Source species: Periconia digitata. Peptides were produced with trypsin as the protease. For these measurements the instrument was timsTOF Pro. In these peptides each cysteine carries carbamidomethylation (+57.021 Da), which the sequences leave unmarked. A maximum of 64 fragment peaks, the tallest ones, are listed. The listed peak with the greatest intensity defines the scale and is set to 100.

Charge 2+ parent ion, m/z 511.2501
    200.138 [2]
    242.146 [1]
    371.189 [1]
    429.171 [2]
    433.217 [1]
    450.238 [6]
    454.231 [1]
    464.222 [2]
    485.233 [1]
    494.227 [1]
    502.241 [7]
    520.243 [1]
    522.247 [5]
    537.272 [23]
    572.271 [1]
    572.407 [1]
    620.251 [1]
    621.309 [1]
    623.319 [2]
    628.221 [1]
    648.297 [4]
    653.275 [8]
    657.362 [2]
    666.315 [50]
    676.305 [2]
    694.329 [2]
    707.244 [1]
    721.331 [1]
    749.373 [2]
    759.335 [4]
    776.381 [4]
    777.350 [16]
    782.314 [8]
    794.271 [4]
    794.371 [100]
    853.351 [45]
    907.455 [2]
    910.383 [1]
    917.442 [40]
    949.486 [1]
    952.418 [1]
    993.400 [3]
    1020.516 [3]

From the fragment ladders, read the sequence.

The 2+ precursor ion, m/z 511.2501, has neutral mass 1020.486 Da.

y ions: C-terminus first, starting mass water plus a proton (19.018):
y(n) 450.238: +431.220 = a stretch of undetermined residues
y(n) 537.272: +87.034 = S
y(n) 666.315: +129.043 = E
y(n) 794.371: +128.056 = Q
y(n) 907.455: +113.084 = L/I
Final y -> MH+: 114.04 = N

Result: NLQES<431.220>, incomplete where a mass is shown. Read L as L or I.

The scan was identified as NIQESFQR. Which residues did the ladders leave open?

The gap of 431.220 is FQR, calculated 431.228.
Peptide mass: 1020.499 Da (calculated).

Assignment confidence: 99%
Annotation: 200.138 (a2) | 242.146 (int. IQ) | 371.189 (int. IQE) | 433.217 (y3-NH3) | 450.238 (y3) | 454.231 (y7^2+) | 485.233 (b4) | 502.241 (parent-H2O^2+) | 520.243 (y4-NH3) | 537.272 (y4) | 648.297 (y5-H2O) | 666.315 (y5) | 777.350 (y6-NH3) | 794.371 (y6) | 907.455 (y7)